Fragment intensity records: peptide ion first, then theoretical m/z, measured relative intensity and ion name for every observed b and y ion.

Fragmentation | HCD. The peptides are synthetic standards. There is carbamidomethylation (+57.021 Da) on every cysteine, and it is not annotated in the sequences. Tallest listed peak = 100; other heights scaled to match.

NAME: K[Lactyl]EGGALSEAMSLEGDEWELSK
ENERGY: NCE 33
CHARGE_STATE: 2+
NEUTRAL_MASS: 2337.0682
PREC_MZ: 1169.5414
[147.113,50] y1
[234.145,55] y2
[330.166,91] b2
[347.229,59] y3
[387.187,42] b3
[444.209,24] b4
[476.271,72] y4
[515.246,43] b5
[628.330,20] b6
[662.351,62] y5
[791.393,67] y6
[963.442,100] y8
[1092.484,49] y9
[1205.568,42] y10
[1292.600,87] y11
[1423.641,38] y12
[1494.678,54] y13
[1710.753,32] y15

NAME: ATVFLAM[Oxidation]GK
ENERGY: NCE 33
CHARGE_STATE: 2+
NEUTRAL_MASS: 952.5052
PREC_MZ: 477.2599
[147.113,9] y1
[173.092,39] b2
[204.134,22] y2
[272.160,10] b3
[341.683,3] y6 2+
[351.170,40] y3
[419.229,2] b4
[422.207,74] y4
[535.291,75] y5
[682.359,100] y6
[781.428,26] y7
[882.475,2] y8

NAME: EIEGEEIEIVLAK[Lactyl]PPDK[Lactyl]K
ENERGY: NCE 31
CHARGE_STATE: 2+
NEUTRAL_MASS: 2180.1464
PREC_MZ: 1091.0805
[147.113,3] y1
[243.134,5] b2
[347.229,6] y2
[372.177,4] b3
[429.198,4] b4
[462.256,1] y3
[558.241,7] b5
[559.309,7] y4
[656.361,100] y5
[687.283,12] b6
[800.367,4] b7
[856.477,18] y6
[860.456,1] b15 2+
[927.515,14] y7
[929.410,6] b8
[1026.559,1] y17 2+
[1040.599,10] y8
[1042.494,4] b9
[1139.667,11] y9
[1141.562,5] b10
[1252.751,6] y10
[1254.646,2] b11
[1325.683,1] b12
[1381.794,6] y11
[1494.878,3] y12
[1623.920,1] y13

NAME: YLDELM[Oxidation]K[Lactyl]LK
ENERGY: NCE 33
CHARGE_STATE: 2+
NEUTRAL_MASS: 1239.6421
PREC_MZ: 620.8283
[147.113,21] y1
[260.197,100] y2
[277.155,2] b2
[460.313,2] y3
[607.348,2] y4
[720.432,3] y5
[849.475,2] y6
[964.502,9] y7
[1077.586,2] y8